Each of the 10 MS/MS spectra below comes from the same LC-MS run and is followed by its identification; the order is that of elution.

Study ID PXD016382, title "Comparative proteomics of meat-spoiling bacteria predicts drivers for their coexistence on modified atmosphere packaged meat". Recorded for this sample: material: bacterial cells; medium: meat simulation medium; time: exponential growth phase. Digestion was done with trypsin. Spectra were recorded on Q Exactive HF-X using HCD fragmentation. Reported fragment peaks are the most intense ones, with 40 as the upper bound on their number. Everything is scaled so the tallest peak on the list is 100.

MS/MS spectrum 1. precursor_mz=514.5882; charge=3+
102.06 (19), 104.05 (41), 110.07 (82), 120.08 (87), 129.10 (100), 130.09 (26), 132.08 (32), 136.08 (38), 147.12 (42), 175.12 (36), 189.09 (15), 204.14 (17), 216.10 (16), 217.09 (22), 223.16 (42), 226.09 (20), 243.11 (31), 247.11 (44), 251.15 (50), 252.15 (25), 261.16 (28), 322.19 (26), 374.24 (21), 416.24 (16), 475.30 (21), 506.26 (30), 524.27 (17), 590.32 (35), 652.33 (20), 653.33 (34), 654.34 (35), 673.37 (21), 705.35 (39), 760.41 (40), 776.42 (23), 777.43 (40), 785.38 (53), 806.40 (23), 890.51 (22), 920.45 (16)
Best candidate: MKNTFNTDDTNLK (confidence 0.99)
PTMs: none
Bonds covered: 6 of 12
Matched peaks: 104.05 (imm(M)), 120.08 (imm(F)), 129.10 (y1-H2O), 130.09 (y1-NH3), 147.12 (y1), 374.24 (y3), 590.32 (y5), 705.35 (y6), 806.40 (y7), 920.45 (y8)

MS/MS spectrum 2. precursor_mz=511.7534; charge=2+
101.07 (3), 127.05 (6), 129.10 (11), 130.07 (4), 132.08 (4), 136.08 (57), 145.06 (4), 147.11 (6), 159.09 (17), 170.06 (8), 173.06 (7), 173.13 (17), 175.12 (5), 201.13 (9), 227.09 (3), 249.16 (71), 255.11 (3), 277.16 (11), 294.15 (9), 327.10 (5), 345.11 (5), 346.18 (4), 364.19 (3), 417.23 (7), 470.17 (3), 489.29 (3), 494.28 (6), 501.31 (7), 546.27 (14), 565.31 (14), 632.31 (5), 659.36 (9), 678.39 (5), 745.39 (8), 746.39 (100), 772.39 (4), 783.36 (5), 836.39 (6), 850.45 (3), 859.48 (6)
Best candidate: GDGDIASLM(ox)K (confidence 0.90)
PTMs: oxidation on M9
Bonds covered: 6 of 9
From protein: GNAT family N-acetyltransferase (RAK27_01375, A0AAW9JYM9)
Taxon: Carnobacterium maltaromaticum
Matched peaks: 129.10 (y1-H2O), 145.06 (a2), 147.11 (y1), 173.06 (b2), 294.15 (y2), 327.10 (b4-H2O), 345.11 (b4), 494.28 (y4), 501.31 (y5-CH4SO), 565.31 (y5), 678.39 (y6), 850.45 (y8)
Probably mixed in: YISIENQR, 2+, precursor 511.77. Ions: 175.12 (y1), 277.16 (b2), 364.19 (b3), 417.23 (y3), 546.27 (y4), 659.36 (y5), 746.39 (y6), 859.48 (y7)

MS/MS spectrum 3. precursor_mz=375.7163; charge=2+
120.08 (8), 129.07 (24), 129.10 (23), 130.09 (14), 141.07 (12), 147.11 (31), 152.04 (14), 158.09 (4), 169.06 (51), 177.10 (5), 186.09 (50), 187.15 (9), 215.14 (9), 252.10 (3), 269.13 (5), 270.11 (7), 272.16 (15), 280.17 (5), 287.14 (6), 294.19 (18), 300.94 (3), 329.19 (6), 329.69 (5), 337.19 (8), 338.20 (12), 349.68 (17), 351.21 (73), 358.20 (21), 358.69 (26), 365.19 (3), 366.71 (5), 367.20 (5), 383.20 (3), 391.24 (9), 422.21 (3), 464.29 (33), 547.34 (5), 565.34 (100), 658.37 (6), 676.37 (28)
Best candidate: GQTLGFK (confidence 0.99)
PTMs: none
Bonds covered: 5 of 6
From protein: 30S ribosomal protein S1 (rpsA, A0AAW9K3U8)
Taxon: Carnobacterium maltaromaticum
Matched peaks: 120.08 (imm(F)), 129.10 (y1-H2O), 130.09 (y1-NH3), 147.11 (y1), 158.09 (a2), 169.06 (b2-NH3), 186.09 (b2), 187.15 (int. TL-CO), 215.14 (int. TL), 269.13 (b3-H2O), 270.11 (b3-NH3), 272.16 (int. TLG), 287.14 (b3), 294.19 (y2), 338.20 (y6-H2O^2), 351.21 (y3), 366.71 (prec-H2O^2), 367.20 (prec-NH3^2), 383.20 (b4-NH3), 464.29 (y4), 547.34 (y5-H2O), 565.34 (y5), 676.37 (y6-NH3)

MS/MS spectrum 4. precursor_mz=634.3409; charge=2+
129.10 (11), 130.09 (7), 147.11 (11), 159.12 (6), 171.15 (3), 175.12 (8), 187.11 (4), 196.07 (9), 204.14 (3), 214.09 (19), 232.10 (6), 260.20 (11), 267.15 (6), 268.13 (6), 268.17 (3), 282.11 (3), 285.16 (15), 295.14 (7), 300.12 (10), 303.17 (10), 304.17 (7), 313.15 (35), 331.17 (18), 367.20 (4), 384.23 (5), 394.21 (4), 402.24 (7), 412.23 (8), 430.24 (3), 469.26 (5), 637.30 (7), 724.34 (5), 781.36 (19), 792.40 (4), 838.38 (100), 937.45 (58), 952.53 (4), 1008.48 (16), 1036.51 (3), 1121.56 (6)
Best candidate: YRTEIESELK (confidence 0.90)
PTMs: none
Bonds covered: 3 of 9
From protein: Ribonuclease Y (rny, A0AAW9JNU4)
Taxon: Carnobacterium maltaromaticum
Matched peaks: 129.10 (y1-H2O), 130.09 (y1-NH3), 147.11 (y1), 260.20 (y2), 792.40 (b6), 1008.48 (b8), 1121.56 (b9)
Probably mixed in: GSSVVGGSGFEER, 2+, precursor 634.31. Ions: 175.12 (y1), 232.10 (b3), 304.17 (y2), 331.17 (b4), 430.24 (b5), 637.30 (y5), 724.34 (y6), 781.36 (y7), 838.38 (y8), 937.45 (y9), 1036.51 (y10)

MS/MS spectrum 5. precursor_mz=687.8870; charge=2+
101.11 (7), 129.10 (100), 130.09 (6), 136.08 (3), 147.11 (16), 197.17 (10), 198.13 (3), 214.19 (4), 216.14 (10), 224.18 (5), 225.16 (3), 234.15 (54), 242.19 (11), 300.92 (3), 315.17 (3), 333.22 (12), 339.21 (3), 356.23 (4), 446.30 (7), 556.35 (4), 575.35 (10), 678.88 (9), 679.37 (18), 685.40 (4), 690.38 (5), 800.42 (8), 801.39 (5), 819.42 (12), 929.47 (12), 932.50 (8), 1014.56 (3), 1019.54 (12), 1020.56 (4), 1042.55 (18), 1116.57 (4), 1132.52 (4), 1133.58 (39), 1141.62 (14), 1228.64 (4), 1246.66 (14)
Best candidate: KINSLEDELVSK (confidence 0.99)
PTMs: none
Bonds covered: 11 of 11
From protein: Lipopolysaccharide assembly protein LapA domain-containing protein (RAK27_05810, A0AAW9JXE9)
Taxon: Carnobacterium maltaromaticum
Matched peaks: 101.11 (a1), 129.10 (y1-H2O), 130.09 (y1-NH3), 147.11 (y1), 214.19 (a2), 216.14 (y2-H2O), 224.18 (b2-H2O), 225.16 (b2-NH3), 234.15 (y2), 242.19 (b2), 315.17 (int. INS), 333.22 (y3), 339.21 (b3-NH3), 356.23 (b3), 446.30 (y4), 556.35 (b5), 575.35 (y5), 678.88 (prec-H2O^2), 679.37 (prec-NH3^2), 685.40 (b6), 690.38 (y6), 800.42 (b7), 819.42 (y7), 929.47 (b8), 932.50 (y8), 1014.56 (a9), 1019.54 (y9), 1042.55 (b9), 1116.57 (y10-NH3), 1133.58 (y10), 1141.62 (b10), 1228.64 (b11), 1246.66 (y11)

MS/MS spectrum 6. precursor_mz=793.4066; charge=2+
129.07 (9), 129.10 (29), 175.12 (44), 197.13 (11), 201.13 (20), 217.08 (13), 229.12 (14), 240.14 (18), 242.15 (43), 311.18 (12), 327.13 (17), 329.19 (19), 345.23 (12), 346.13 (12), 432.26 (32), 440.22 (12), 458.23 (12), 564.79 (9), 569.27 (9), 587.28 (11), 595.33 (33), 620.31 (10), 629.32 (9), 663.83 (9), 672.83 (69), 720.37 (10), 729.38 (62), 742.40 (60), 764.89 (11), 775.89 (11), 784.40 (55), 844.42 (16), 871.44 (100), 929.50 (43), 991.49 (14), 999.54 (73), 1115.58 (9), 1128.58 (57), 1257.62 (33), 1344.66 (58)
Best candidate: GALSEEKEFYSAVR (confidence 0.99)
PTMs: none
Bonds covered: 12 of 13
From protein: Glutathione biosynthesis bifunctional protein GshAB (gshAB, A0AAW9KDN7)
Taxon: Carnobacterium maltaromaticum
Matched peaks: 129.07 (b2), 175.12 (y1), 201.13 (int. LS), 217.08 (int. SE), 242.15 (b3), 311.18 (b4-H2O), 329.19 (b4), 345.23 (y3), 346.13 (int. SEE), 432.26 (y4), 440.22 (b5-H2O), 458.23 (b5), 564.79 (y9^2), 569.27 (b6-H2O), 587.28 (b6), 595.33 (y5), 620.31 (y10-H2O^2), 629.32 (y10^2), 663.83 (y11-H2O^2), 672.83 (y11^2), 720.37 (y12-H2O^2), 729.38 (y12^2), 742.40 (y6), 764.89 (y13^2), 784.40 (prec-H2O^2), 844.42 (b8), 871.44 (y7), 991.49 (b9), 999.54 (y8), 1128.58 (y9), 1257.62 (y10), 1344.66 (y11)

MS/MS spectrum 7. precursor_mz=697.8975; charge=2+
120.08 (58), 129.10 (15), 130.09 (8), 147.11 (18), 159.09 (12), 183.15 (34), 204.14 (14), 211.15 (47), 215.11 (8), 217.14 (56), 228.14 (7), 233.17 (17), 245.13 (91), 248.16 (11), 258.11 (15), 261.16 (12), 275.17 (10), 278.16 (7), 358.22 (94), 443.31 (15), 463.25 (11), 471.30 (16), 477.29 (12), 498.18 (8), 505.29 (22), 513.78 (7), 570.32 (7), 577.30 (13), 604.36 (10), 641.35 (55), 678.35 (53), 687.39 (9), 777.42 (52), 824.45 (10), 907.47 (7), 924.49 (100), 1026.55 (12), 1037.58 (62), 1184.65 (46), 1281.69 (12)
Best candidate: IPFLFVTNNTTK (confidence 0.99)
PTMs: none
Bonds covered: 10 of 11
Matched peaks: 120.08 (imm(F)), 129.10 (y1-H2O), 130.09 (y1-NH3), 147.11 (y1), 183.15 (a2), 211.15 (b2), 217.14 (int. PF-CO), 233.17 (int. FL-CO), 245.13 (int. PF), 248.16 (y2), 261.16 (int. FL), 358.22 (b3), 443.31 (a4), 463.25 (y4), 471.30 (b4), 505.29 (int. PFLF), 577.30 (y5), 604.36 (int. PFLFV), 641.35 (y11^2), 678.35 (y6), 777.42 (y7), 924.49 (y8), 1037.58 (y9), 1184.65 (y10), 1281.69 (y11)

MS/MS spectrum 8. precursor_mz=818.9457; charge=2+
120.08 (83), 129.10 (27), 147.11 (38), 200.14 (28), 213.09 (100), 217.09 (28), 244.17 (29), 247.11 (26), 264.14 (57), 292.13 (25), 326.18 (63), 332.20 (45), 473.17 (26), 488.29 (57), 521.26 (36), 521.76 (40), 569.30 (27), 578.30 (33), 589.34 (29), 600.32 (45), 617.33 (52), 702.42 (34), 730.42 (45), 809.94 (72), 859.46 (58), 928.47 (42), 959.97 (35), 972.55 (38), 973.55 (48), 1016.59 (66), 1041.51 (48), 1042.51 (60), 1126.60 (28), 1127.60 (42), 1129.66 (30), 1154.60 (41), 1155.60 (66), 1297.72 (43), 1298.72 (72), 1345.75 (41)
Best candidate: QYSELSNLLQNSLK (confidence 0.90)
PTMs: none
Bonds covered: 6 of 13
From protein: Uncharacterized protein (RAK27_07715, A0AAW9K102)
Taxon: Carnobacterium maltaromaticum
Matched peaks: 129.10 (y1-H2O), 147.11 (y1), 264.14 (a2), 292.13 (b2), 589.34 (y5), 702.42 (y6), 809.94 (prec-H2O^2), 1016.59 (y9), 1129.66 (y10), 1345.75 (y12)

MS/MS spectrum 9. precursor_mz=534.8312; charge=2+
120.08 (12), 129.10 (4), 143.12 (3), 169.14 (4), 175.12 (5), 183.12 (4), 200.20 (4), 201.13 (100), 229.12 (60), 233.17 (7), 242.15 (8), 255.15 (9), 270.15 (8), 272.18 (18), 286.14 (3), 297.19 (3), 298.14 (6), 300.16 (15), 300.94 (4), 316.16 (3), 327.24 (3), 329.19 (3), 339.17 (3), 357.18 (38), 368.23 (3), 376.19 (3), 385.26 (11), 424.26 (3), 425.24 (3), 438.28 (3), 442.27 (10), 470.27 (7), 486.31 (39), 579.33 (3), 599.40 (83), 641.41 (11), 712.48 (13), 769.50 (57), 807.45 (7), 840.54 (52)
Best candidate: DLAGILTIPR (confidence 0.99)
PTMs: none
Bonds covered: 8 of 9
From protein: Sugar-phosphatase (yidA, A0AAW9JZ61)
Taxon: Carnobacterium maltaromaticum
Matched peaks: 175.12 (y1), 201.13 (a2), 229.12 (b2), 242.15 (int. LAG), 255.15 (y2-NH3), 272.18 (y2), 300.16 (b3), 329.19 (a4), 339.17 (b4-H2O), 357.18 (b4), 385.26 (y3), 442.27 (a5), 470.27 (b5), 486.31 (y4), 599.40 (y5), 712.48 (y6), 769.50 (y7), 840.54 (y8)

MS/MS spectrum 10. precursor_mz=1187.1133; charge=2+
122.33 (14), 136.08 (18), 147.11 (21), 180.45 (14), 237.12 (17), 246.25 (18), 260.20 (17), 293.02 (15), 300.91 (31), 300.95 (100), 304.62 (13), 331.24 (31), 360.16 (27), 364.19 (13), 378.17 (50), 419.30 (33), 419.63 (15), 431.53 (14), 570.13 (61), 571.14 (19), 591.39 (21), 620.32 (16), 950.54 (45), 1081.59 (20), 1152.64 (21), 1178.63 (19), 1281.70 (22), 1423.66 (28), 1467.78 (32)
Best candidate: VDYVDGEKWSLMPFDFLALK (confidence 0.90)
PTMs: none
Bonds covered: 9 of 19
From protein: Alpha,alpha-phosphotrehalase (treC, A0AAW9K4P6)
Taxon: Carnobacterium maltaromaticum
Matched peaks: 136.08 (imm(Y)), 147.11 (y1), 260.20 (y2), 331.24 (y3), 360.16 (b3-H2O), 378.17 (b3), 591.39 (y5), 620.32 (int. PFDFL), 950.54 (y8), 1081.59 (y9), 1281.70 (y11), 1423.66 (b12), 1467.78 (y12)